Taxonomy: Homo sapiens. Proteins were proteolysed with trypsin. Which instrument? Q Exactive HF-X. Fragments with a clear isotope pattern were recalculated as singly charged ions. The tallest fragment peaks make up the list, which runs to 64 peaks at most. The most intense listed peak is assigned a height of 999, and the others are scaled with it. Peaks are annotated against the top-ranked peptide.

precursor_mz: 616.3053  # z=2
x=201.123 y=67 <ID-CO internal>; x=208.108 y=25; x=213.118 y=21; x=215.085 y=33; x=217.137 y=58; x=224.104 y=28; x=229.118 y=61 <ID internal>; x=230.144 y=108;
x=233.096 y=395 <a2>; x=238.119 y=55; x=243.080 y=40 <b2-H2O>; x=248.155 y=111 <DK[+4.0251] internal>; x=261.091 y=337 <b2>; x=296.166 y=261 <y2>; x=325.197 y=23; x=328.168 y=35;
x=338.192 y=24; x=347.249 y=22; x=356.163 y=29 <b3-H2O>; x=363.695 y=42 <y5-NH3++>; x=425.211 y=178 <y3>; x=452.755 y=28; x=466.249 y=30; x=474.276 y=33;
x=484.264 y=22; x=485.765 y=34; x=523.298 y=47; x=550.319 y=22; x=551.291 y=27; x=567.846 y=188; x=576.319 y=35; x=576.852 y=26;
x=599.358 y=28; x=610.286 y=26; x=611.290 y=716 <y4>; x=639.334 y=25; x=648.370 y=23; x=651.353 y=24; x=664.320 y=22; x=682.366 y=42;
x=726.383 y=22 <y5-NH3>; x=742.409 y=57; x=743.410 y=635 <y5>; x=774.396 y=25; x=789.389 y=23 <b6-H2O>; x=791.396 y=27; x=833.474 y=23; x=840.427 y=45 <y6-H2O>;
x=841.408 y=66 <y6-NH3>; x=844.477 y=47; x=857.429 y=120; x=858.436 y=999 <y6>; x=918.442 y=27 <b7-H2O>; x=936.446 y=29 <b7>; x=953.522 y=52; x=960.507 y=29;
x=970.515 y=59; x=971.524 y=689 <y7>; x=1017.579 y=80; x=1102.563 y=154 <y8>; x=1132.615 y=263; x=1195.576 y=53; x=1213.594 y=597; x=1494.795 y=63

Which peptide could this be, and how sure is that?
1) EMIDK[+4.0251]WEDR[+6.0201] - 99%